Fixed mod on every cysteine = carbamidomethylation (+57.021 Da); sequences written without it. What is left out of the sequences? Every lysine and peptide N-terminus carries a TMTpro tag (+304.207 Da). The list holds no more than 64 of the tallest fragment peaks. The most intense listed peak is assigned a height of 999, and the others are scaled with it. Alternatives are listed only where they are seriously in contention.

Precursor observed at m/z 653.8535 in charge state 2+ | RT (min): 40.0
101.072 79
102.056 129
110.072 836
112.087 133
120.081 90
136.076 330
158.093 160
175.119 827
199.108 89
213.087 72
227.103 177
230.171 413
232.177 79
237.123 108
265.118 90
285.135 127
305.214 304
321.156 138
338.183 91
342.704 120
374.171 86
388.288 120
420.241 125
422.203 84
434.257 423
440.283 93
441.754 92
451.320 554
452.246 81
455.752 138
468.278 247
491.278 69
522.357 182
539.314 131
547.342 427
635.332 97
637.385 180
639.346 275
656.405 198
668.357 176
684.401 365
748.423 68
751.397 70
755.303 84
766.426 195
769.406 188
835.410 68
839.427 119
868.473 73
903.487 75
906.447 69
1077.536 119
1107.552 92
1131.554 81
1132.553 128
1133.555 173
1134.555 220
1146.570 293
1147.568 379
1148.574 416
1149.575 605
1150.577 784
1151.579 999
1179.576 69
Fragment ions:
| m/z | ion |
|---|---|
| 175.119 | y1 +R |
| 338.183 | y2 +Y |
| 639.346 | y5 +TVT |
| 839.427 | y7 +AE |
| 468.278 | b1 +Y |
| 539.314 | b2 +A |
| 668.357 | b3 +E |
| 769.406 | b4 +T |
| 868.473 | b5 +V |
| 158.093 | y1-NH3 |
| 321.156 | y2-NH3 |
| 422.203 | y3-NH3 |
| 751.397 | b4-H2O |
| 440.283 | a1 |
| 102.056 | imm. E |
| 112.087 | imm. R-NH3 |
| 136.076 | imm. Y |
| 305.214 | whole tag |
Top candidate: YAETVTYR
Confidence: high
Modifications: only the fixed ones
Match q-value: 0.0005
Observed mass: 1305.692 Da
Probable second peptide in the scan: ELHPEFHEDAK/3 at m/z 654.02, with y1 451.320, y2 522.357, b2 547.342, y3 637.385, b3 684.401, y4 766.426, y5 903.487

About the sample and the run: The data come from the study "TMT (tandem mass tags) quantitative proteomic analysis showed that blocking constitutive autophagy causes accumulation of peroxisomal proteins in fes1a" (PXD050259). Taxon: Arabidopsis thaliana. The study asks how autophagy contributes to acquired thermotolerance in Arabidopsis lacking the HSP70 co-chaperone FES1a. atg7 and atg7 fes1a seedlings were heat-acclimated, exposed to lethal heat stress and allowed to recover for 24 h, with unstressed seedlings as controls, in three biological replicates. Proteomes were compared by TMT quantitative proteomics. Sample details: material: seedlings; medium: MS solid medium. The proteins were cleaved with trypsin. Mass spectrometer: Q Exactive HF. Fragmentation method: HCD.